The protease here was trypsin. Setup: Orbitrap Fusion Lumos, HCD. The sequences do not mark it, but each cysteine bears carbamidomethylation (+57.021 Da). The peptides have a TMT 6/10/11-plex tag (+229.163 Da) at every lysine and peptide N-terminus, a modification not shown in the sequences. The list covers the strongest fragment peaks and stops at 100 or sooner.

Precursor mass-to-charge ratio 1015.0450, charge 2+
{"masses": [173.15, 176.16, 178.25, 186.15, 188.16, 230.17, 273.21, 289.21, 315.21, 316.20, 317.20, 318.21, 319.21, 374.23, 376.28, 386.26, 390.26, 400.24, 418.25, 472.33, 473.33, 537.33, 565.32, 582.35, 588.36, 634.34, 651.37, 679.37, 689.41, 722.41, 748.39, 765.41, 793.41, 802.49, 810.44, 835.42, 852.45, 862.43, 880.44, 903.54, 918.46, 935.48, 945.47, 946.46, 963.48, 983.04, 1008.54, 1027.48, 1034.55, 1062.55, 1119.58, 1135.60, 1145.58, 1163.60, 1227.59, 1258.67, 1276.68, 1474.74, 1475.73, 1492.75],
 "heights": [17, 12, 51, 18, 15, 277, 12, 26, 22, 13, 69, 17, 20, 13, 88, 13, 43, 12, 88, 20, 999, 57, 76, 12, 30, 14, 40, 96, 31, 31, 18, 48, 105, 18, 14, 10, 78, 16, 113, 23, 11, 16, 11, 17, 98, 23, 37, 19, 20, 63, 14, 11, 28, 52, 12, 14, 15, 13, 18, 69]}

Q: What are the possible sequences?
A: STFNNSM[Oxidation]VTITDPK, very high, 99%

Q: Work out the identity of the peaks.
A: 376.28: y1, 473.33: y2, 588.36: y3, 689.41: y4, 802.49: y5, 903.54: y6, 317.20: b1, 418.25: b2, 565.32: b3, 679.37: b4, 793.41: b5, 880.44: b6, 1027.48: b7, 1227.59: b9, 400.24: b2-H2O, 862.43: b6-H2O, 963.48: b7-CH4SO, 1062.55: b8-CH4SO, 1163.60: b9-CH4SO, 1276.68: b10-CH4SO, 1492.75: b12-CH4SO, 289.21: a1, 390.26: a2, 537.33: a3, 651.37: a4, 765.41: a5, 852.45: a6, 983.04: precursor-CH4SO 2+, 230.17: intact tag

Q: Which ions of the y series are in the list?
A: y1, y2, y3, y4, y5 and y6.

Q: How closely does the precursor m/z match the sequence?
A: The expected m/z is 1015.0374, making the error +7.4 ppm.

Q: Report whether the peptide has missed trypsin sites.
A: None.

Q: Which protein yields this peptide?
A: Small ribosomal subunit protein uS11 (rpsK, B8G1Z2), residues 25 to 38.